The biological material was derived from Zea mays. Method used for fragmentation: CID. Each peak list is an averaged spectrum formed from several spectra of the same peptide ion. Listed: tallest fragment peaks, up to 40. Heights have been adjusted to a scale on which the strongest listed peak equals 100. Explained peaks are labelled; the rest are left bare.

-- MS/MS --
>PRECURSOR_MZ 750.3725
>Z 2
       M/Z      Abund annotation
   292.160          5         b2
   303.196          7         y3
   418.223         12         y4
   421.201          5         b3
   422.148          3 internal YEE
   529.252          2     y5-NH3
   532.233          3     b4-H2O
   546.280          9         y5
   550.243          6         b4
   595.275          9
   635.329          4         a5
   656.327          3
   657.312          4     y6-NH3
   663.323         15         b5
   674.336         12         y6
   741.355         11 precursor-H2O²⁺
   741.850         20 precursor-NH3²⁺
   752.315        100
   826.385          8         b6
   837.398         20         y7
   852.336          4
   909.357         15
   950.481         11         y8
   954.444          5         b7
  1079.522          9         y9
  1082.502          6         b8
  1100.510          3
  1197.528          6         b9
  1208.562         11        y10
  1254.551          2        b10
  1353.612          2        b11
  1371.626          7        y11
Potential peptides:
1. KYEELYQQN[Deamidated]GVK	0.99
Modified residues: deamidation on N9
Backbone bonds with an ion: 11 of 11